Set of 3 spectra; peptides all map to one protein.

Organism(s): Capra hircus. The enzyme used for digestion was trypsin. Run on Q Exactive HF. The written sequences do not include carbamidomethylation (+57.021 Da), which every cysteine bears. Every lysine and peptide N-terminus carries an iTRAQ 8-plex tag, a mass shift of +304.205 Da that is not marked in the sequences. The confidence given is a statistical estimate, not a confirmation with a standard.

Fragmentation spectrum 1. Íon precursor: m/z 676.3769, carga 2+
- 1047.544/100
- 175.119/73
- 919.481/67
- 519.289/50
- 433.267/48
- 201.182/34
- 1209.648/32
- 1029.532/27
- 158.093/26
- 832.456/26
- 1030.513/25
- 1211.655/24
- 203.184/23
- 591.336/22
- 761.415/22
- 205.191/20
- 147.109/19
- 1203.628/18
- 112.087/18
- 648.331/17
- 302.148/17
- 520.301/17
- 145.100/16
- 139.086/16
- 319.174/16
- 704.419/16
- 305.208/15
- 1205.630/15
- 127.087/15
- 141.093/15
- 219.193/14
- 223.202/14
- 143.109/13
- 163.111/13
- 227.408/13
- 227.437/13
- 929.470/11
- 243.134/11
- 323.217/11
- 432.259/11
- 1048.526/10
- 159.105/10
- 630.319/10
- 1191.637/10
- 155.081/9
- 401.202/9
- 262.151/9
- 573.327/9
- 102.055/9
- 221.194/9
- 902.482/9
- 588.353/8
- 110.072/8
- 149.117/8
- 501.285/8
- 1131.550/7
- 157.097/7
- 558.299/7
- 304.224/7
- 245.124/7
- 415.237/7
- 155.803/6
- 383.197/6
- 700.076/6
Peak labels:
* 175.119 = y1+
* 919.481 = y9+
* 519.289 = y5+
* 433.267 = b1+
* 158.093 = y1-NH3+
* 832.456 = y8+
* 591.336 = b3+
* 761.415 = y7+
* 112.087 = imm R-NH3
* 648.331 = y6+
* 302.148 = y3-NH3+
* 520.301 = b2+
* 319.174 = y3+
* 704.419 = b4+
* 243.134 = int. LE
* 432.259 = y4+
* 630.319 = y6-H2O+
* 401.202 = int. SALE
* 262.151 = y2+
* 573.327 = b3-H2O+
* 102.055 = imm E
* 902.482 = b6-H2O+
* 501.285 = y5-H2O+
* 245.124 = y2-NH3+
* 415.237 = y4-NH3+
Hits:
  QSALESLGSR (0.99)

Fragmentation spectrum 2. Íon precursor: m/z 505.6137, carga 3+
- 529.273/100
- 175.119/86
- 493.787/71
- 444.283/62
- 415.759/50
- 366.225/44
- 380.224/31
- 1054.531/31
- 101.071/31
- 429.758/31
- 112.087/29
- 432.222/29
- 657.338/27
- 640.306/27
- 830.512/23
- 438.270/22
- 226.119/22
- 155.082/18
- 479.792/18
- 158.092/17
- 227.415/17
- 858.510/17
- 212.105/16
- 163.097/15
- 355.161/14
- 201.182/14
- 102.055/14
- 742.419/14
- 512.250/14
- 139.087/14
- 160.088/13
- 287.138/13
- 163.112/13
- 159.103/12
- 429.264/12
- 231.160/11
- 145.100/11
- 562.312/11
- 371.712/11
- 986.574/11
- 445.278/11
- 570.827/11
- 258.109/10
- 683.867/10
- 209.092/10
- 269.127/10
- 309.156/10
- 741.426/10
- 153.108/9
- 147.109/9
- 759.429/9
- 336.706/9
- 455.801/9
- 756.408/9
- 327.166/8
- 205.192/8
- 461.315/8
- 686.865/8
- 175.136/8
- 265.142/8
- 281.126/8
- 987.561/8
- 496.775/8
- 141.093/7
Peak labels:
* 529.273 = y5+
* 175.119 = y1+
* 493.787 = b6++
* 380.224 = b4++
* 1054.531 = y10+
* 101.071 = imm Q
* 429.758 = b5++
* 112.087 = imm R-NH3
* 432.222 = y4+
* 657.338 = y6+
* 640.306 = y6-NH3+
* 830.512 = a5+
* 226.119 = int. QP
* 155.082 = int. PG
* 158.092 = y1-NH3+
* 858.510 = b5+
* 212.105 = int. PN
* 355.161 = int. PGAE
* 102.055 = imm E
* 742.419 = b4-NH3+
* 512.250 = y5-NH3+
* 287.138 = y2-NH3+
* 231.160 = b1++
* 562.312 = b8-NH3++
* 371.712 = b4-NH3++
* 986.574 = b6+
* 570.827 = b8++
* 258.109 = int. GAE
* 741.426 = b4-H2O+
* 759.429 = b4+
* 336.706 = b3++
* 756.408 = y7+
* 461.315 = b1+
* 265.142 = y5++
Hits:
  RPNSVQPGAER (0.99)

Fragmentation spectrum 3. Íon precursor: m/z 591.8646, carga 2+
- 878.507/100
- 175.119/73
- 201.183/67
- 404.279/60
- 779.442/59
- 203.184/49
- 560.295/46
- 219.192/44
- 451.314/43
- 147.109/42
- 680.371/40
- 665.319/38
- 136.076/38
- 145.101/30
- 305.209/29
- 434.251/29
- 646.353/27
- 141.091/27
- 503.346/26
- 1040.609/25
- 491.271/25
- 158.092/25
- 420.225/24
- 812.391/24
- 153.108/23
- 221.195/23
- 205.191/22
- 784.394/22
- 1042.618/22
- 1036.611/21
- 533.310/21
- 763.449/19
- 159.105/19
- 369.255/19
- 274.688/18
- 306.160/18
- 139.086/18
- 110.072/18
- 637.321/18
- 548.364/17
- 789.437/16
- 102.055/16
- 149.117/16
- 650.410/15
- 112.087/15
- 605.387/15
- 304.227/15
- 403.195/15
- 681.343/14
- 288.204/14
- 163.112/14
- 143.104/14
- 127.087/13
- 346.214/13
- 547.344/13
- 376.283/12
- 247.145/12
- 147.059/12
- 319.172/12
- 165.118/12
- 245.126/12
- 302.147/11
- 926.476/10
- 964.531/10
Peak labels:
* 175.119 = y1+
* 404.279 = b1+
* 779.442 = y7+
* 680.371 = y6+
* 503.346 = b2+
* 158.092 = y1-NH3+
* 420.225 = y4+
* 533.310 = y5+
* 650.410 = b3+
* 112.087 = imm R-NH3
* 403.195 = y4-NH3+
* 376.283 = a1+
* 319.172 = y3+
* 245.126 = y2-NH3+
* 302.147 = y3-NH3+
Hits:
  VVFLTGSR (0.90)

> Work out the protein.
Hexosyltransferase (CHPF, A0A452E9P2).

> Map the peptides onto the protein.
RPNSVQPGAER (61-71), VVFLTGSR (148-155), QSALESLGSR (750-759).

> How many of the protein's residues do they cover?
4% (29 of 775 residues).